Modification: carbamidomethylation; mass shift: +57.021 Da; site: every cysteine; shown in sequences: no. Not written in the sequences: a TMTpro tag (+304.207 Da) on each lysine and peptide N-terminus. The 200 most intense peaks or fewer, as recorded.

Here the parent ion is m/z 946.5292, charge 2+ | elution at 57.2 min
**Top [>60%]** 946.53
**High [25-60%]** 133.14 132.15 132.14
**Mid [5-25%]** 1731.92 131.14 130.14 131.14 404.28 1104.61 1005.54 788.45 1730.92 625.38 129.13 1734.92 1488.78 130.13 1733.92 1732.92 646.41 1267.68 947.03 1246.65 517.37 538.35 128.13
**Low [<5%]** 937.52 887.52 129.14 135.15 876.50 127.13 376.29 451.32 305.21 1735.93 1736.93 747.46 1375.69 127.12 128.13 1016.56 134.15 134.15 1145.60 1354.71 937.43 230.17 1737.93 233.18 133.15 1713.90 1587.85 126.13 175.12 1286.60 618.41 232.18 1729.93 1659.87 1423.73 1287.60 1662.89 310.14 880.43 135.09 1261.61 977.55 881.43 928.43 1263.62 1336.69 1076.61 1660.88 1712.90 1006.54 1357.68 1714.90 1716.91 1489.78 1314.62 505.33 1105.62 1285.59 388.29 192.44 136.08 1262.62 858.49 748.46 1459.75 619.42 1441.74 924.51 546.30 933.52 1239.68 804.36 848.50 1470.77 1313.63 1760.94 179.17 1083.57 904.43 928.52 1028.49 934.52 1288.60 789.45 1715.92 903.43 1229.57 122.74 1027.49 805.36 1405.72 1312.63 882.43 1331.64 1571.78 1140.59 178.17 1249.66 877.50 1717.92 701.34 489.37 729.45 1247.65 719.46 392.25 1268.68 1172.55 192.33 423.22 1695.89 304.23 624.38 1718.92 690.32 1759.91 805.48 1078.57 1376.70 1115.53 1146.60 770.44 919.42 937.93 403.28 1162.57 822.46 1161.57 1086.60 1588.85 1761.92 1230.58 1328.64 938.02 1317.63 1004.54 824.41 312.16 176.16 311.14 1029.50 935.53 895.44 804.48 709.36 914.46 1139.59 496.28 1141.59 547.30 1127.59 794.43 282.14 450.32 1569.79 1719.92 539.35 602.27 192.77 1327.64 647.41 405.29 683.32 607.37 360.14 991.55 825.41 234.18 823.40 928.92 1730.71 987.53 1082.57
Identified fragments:
y1	451.32
y2	538.35
y3	625.38
y4	788.45
y5	887.52
y6	1016.56
y7	1145.60
y8	1246.65
y9	1375.69
y10	1488.78
b1	404.28
b2	517.37
b3	646.41
b4	747.46
b5	876.50
b6	1005.54
b7	1104.61
b8	1267.68
b9	1354.71
b10	1441.74
y3-18	607.37
y4-18	770.44
y7-18	1127.59
y9-18	1357.68
y10-18	1470.77
b4-18	729.45
b5-18	858.49
b6-18	987.53
b7-18	1086.60
b8-18	1249.66
b9-18	1336.69
b10-18	1423.73
a1	376.29
a2	489.37
a3	618.41
a4	719.46
a5	848.50
a6	977.55
a7	1076.61
a8	1239.68
precursor-18^2	937.52
precursor^2	946.53
internal ETE	360.14
imm. Y	136.08
cleaved tag	305.21
reporter	126.13
reporter	127.12
reporter	127.13
reporter	128.13
reporter	128.13
reporter	129.13
reporter	129.14
reporter	130.13
reporter	130.14
reporter	131.14
reporter	131.14
reporter	132.14
reporter	132.15
reporter	133.14
reporter	133.15
reporter	134.15
reporter	134.15
reporter	135.15
b1 13C	405.29
y2 13C	539.35
a3 13C	619.42
b3 13C	647.41
b4 13C	748.46
y4 13C	789.45
b5 13C	877.50
precursor-18^2 13C	938.02
precursor^2 13C	947.03
b6 13C	1006.54
b7 13C	1105.62
y7 13C	1146.60
y8 13C	1247.65
b8 13C	1268.68
y9 13C	1376.70
y10 13C	1489.78
Ranking: {"VLETEEVYSSK": "almost certain"}
Modifications: only the fixed ones
Chemical formula: C72[13C]14H140N14[15N]4O28
Calculated monoisotopic mass: 1891.0436 Da
Error: +0.2 ppm
Intensity explained: 77%
From protein: G protein-coupled receptor kinase 5 (Grk5, Q8VEB1)
Taxon: Mus musculus
Order not fixed by the main ion series: none

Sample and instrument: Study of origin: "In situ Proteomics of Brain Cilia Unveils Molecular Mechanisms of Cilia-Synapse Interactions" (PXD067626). The biological material was derived from Mus musculus. Sample details: extract: streptavidin-enriched biotinylated proteins; fraction: fraction 4. The digestion used trypsin. These are HCD spectra.